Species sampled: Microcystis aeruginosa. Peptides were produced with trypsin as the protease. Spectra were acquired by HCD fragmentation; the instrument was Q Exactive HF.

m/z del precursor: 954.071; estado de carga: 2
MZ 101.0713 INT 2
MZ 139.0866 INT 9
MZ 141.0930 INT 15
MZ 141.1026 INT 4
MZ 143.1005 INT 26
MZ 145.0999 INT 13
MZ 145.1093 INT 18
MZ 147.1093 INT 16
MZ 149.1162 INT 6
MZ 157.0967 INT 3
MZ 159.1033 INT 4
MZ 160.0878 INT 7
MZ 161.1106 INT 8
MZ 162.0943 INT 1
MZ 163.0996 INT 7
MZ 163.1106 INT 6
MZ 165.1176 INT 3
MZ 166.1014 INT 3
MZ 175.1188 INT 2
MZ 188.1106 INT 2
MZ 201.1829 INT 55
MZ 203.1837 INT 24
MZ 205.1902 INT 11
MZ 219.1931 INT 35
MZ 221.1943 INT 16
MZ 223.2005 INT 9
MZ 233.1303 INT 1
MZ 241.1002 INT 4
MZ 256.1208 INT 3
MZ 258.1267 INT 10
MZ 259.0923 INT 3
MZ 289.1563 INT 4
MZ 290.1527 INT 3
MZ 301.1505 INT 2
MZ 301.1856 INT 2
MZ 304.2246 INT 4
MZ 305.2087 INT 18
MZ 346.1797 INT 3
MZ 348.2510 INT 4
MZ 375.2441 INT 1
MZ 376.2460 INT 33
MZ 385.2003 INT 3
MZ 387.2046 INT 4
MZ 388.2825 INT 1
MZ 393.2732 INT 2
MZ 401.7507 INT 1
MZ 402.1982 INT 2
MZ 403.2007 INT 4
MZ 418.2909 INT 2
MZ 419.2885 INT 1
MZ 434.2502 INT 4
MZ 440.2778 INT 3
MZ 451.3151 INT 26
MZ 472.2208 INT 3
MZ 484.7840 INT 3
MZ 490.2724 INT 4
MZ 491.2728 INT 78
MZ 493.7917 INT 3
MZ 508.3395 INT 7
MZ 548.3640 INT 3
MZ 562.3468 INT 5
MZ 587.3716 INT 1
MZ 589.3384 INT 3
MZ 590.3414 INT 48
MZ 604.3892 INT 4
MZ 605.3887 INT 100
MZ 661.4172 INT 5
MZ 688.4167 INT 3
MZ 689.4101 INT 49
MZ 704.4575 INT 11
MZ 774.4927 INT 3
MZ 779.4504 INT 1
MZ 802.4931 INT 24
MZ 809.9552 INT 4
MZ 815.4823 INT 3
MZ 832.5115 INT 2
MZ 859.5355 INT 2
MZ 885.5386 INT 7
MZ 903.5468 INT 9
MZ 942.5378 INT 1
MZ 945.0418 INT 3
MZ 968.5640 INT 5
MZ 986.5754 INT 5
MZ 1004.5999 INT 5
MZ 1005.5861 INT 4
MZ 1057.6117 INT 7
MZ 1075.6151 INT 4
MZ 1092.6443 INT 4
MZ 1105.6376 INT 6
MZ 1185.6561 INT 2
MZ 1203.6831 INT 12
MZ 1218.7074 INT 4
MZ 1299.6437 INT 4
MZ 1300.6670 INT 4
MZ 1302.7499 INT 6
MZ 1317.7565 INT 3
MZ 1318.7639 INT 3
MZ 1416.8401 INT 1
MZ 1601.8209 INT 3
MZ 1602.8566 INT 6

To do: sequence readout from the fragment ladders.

Precursor m/z 954.071 at 2+ works out to 1906.127 Da neutral mass.

y ions read from the C-terminal end; the starting point is water plus a proton (19.018):
y1 451.3151: +432.2973 = K(+304.21)
y2 508.3395: +57.0244 = G
y3 605.3887: +97.0492 = P
y4 704.4575: +99.0688 = V
y5 832.5115: +128.0540 = Q
y 1105.6376: +273.1261 = perhaps C(+57.02) + L/I, or S + W (order unknown)
Final y -> MH+: 801.50 = an unresolved gap

The b series is read from the N-terminus and starts from a proton (1.007):
b1 376.2460: +375.2387 = A with the terminal +304.21
b2 491.2728: +115.0268 = D
b3 590.3414: +99.0686 = V
b4 689.4101: +99.0687 = V
b5 802.4931: +113.0830 = L/I
b6 903.5468: +101.0537 = T
b8 1075.6151: +172.0683 = perhaps A + T, or D + G (order unknown)
b9 1203.6831: +128.0680 = Q
b10 1302.7499: +99.0668 = V
Going from the last b ion to the whole peptide (MH+ minus water): 586.37 = an unresolved gap

These steps get as far as (itraq8)-ADVVLT{172.0683}QVPGK(itraq8), leaving the gaps open. I and L are not distinguished.

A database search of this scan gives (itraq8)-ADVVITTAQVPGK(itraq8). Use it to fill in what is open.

Gap 172.0683 -> TA (172.085)
Peptide mass: 1906.135 Da (calculated).

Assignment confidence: very strong
Interpreted peaks:
ion	m/z
imm. Q	101.0713
internal-TAQ	301.1505
whole tag	305.2087
a1	348.2510
b1	376.2460
internal-TTAQ	402.1982
y1	451.3151
b2	491.2728
y7-H2O^2+	493.7917
y2	508.3395
a3	562.3468
b3	590.3414
y3	605.3887
a4	661.4172
b4	689.4101
y4	704.4575
a5	774.4927
b5	802.4931
y5-NH3	815.4823
y5	832.5115
b6-H2O	885.5386
b6	903.5468
b7-H2O	986.5754
b8-H2O	1057.6117
b8	1075.6151
y8	1105.6376
b9	1203.6831
b10	1302.7499